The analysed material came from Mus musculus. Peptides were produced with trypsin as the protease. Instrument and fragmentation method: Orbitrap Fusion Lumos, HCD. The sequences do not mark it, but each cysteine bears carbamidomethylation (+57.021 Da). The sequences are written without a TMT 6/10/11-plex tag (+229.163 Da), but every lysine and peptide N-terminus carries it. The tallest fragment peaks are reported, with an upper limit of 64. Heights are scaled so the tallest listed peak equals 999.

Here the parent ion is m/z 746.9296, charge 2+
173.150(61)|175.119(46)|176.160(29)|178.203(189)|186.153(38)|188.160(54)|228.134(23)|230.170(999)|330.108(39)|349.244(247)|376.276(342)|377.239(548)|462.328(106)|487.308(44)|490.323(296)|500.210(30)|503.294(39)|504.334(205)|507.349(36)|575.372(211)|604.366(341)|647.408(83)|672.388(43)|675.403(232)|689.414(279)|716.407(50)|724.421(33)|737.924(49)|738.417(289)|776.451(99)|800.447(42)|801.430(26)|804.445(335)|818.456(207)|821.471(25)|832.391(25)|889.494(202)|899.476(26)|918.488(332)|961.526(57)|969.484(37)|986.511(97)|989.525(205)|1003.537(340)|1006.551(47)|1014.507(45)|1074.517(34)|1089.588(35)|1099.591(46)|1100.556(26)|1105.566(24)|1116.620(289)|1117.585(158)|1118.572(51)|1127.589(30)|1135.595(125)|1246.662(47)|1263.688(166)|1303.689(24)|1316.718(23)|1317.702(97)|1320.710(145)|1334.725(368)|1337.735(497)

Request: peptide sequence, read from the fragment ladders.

The precursor sits at m/z 746.9296 with charge 2+, so the neutral mass is 1491.845 Da.

Here is the y series, read from the C-terminus and starting from water plus a proton (19.018):
y1 376.276: +357.258 = K(+229.16)
y2 504.334: +128.058 = Q
y3 575.372: +71.038 = A
y4 689.414: +114.042 = N
y5 818.456: +129.042 = E
y6 889.494: +71.038 = A
y7 1003.537: +114.043 = N
y8 1116.620: +113.083 = L/I
From the last y ion to the whole peptide (MH+): 376.23 = F with the terminal +229.16

b ions read from the N-terminal end; the starting point is a proton (1.007):
b1 377.239: +376.232 = F with the terminal +229.16
b2 490.323: +113.084 = L/I
b3 604.366: +114.043 = N
b4 675.403: +71.037 = A
b5 804.445: +129.042 = E
b6 918.488: +114.043 = N
b7 989.525: +71.037 = A
b8 1117.585: +128.060 = Q
What is left from the last b ion to MH+ less water: 357.26 = K(+229.16)

The matching sequence is FLNAENAQK, which has a calculated mass of 1491.845 Da. These steps cannot tell L from I.

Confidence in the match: high, 99%
Annotation: 376.28 y1; 504.33 y2; 575.37 y3; 689.41 y4; 818.46 y5; 889.49 y6; 1003.54 y7; 1116.62 y8; 377.24 b1; 490.32 b2; 604.37 b3; 675.40 b4; 804.45 b5; 918.49 b6; 989.53 b7; 1117.59 b8; 487.31 y2-NH3; 672.39 y4-NH3; 800.45 y5-H2O; 801.43 y5-NH3; 986.51 y7-NH3; 1100.56 b8-NH3; 349.24 a1; 462.33 a2; 647.41 a4; 776.45 a5; 961.53 a7; 1089.59 a8; 737.92 precursor-H2O 2+; 738.42 precursor-NH3 2+; 228.13 internal-LN; 230.17 whole tag